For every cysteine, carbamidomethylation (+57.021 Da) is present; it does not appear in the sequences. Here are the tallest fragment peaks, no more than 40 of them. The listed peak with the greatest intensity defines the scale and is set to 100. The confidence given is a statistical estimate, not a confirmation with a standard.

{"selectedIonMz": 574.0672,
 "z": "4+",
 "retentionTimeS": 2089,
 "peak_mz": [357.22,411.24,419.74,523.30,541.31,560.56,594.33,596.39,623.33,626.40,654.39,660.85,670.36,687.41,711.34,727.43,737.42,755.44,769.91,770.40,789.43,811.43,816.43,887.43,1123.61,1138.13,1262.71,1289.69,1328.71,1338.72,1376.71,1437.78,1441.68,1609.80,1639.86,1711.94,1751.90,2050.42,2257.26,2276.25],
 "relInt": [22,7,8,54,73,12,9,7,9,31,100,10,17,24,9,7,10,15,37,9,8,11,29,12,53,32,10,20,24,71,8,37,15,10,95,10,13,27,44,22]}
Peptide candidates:
1) RLSPSLTTVSQHGIEIGEVAAK | 0.90
Elemental formula: C99H169N29O33
Calculated monoisotopic mass: 2292.2438 Da
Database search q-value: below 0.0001
Measured neutral mass: 2292.240 Da
Residues whose order the peaks leave open: R1-S3, P4-S5, S10-Q11, H12-I14, I16-K22
Peaks accounted for: 357.22 [b3+]; 419.74 [b8-H2O++]; 523.30 [b5-H2O+]; 541.31 [b5+]; 626.40 [a6+]; 654.39 [b6+]; 660.85 [y13-H2O++]; 687.41 [y7+]; 737.42 [b7-H2O+]; 755.44 [b7+]; 769.91 [y15++]; 811.43 [y16-H2O++]; 816.43 [y8+]; 1123.61 [y11+]; 1289.69 [b12-H2O+]; 1338.72 [y13+]; 1437.78 [y14+]; 1639.86 [y16+]

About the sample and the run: Sample source (organism): Flavobacterium johnsoniae. Proteins were cut into peptides with trypsin. Spectrometer: timsTOF Pro.